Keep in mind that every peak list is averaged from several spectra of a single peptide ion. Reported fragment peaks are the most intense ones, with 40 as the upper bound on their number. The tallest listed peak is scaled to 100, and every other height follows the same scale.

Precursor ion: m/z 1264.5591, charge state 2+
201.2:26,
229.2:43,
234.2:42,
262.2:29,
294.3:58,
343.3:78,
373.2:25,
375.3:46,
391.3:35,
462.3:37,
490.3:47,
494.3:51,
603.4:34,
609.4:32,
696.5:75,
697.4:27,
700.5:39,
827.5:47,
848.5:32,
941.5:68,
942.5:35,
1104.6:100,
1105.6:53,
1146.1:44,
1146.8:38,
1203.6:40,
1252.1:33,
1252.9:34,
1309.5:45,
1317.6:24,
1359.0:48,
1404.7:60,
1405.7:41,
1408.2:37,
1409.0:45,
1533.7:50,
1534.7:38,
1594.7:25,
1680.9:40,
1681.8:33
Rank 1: VENFLNMFESNVYNMSDAEFK
Est. probability: 99%
Modified residues: none; Order not shown by the fragments: V1-E2, N6-M7, A18-E19, F20-K21
Peak labels: 294.3 y2 +FK, 494.3 y4 +AE, 609.4 y5 +D, 696.5 y6 +S, 827.5 y7 +M, 941.5 y8 +N, 1104.6 y9 +Y, 1203.6 y10 +V, 1317.6 y11 +N, 1404.7 y12 +S, 1533.7 y13 +E, 1680.9 y14 +F, 229.2 b2 +VE, 343.3 b3 +N, 490.3 b4 +F, 603.4 b5 +L, 848.5 b7 +NM, 700.5 b6-NH3, 201.2 a2, 462.3 a4, 697.4 y6 iso1, 942.5 y8 iso1, 1105.6 y9 iso1, 1405.7 y12 iso1, 1534.7 y13 iso1, 1681.8 y14 iso1

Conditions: The sample was taken from Zea mays. Tandem mass spectra were obtained by HCD. Expect fragment mass errors of up to 0.5 m/z.